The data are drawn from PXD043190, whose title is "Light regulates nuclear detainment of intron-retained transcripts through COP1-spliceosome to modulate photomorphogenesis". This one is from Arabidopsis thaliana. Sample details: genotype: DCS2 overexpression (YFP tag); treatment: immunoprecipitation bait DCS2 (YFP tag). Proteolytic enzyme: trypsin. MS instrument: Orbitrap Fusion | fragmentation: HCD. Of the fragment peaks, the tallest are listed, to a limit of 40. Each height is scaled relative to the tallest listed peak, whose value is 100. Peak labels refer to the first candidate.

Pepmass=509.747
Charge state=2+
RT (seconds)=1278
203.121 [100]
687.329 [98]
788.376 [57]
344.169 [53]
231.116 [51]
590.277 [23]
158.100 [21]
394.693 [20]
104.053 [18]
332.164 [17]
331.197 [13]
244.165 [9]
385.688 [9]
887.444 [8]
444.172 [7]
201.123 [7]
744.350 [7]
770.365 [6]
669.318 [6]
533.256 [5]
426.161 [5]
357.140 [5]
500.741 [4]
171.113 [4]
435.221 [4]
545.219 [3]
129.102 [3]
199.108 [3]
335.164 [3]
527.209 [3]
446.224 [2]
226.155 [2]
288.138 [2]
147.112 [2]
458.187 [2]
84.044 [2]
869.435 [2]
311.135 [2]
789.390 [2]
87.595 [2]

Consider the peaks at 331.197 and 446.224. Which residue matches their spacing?
The difference is 115.027, which corresponds to aspartate (D), residue mass 115.027.

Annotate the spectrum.
203.121 -> a2; 687.329 -> y7; 788.376 -> y8; 344.169 -> y7++; 231.116 -> b2; 590.277 -> y6; 394.693 -> y8++; 104.053 -> imm M; 332.164 -> b3; 331.197 -> y3; 244.165 -> y2; 385.688 -> y8-H2O++; 887.444 -> y9; 444.172 -> int. PGSDS; 201.123 -> int. VT; 770.365 -> y8-H2O; 669.318 -> y7-H2O; 533.256 -> y5; 357.140 -> int. PGSD; 500.741 -> precursor-H2O++; 171.113 -> int. TP-CO; 435.221 -> y9-H2O++; 129.102 -> y1-H2O; 199.108 -> int. TP; 335.164 -> y7-H2O++; 446.224 -> y4; 226.155 -> y2-H2O; 147.112 -> y1; 869.435 -> y9-H2O

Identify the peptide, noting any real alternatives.
MVTPGSDSPK (very strong)